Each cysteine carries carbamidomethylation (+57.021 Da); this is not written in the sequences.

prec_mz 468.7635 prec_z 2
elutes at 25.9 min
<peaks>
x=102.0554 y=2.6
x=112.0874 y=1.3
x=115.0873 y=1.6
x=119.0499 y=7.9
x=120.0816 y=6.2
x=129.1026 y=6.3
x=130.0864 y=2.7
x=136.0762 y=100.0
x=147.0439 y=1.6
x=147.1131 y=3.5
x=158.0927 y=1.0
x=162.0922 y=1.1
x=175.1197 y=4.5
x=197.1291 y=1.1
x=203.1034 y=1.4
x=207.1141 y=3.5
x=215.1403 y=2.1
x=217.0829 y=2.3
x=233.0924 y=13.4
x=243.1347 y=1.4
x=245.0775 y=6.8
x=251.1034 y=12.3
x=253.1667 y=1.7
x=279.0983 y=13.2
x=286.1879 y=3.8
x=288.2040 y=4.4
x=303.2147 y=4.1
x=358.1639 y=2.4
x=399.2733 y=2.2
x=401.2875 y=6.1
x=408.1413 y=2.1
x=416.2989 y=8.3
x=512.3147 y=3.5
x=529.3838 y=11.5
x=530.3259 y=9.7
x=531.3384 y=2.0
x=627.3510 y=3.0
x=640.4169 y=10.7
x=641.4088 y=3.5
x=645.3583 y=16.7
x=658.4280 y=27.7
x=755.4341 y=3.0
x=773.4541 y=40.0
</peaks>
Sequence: YDELLRK
Confidence: 99%
Modifications: none; Calculated monoisotopic mass: 935.5076 Da; Mass error: +5.1 ppm; Cleavages seen: 6 of 6; Stretches of unproven order: none
Explained peaks: 102.06 is imm(E), 112.09 is imm(R-NH3), 129.10 is y1-H2O+, 130.09 is y1-NH3+, 136.08 is imm(Y), 147.11 is y1+, 215.14 is int. EL-CO, 217.08 is int. DE-CO, 243.13 is int. EL, 245.08 is int. DE, 251.10 is a2+, 279.10 is b2+, 286.19 is y2-NH3+, 303.21 is y2+, 358.16 is int. DEL, 399.27 is y3-NH3+, 408.14 is b3+, 416.30 is y3+, 529.38 is y4+, 640.42 is y5-H2O+, 658.43 is y5+, 773.45 is y6+

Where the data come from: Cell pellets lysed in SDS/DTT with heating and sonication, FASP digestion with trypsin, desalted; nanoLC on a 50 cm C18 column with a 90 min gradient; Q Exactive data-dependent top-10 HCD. Recorded for this sample: material: cell pellet. The digesting enzyme was trypsin. The instrument in this experiment was Q Exactive.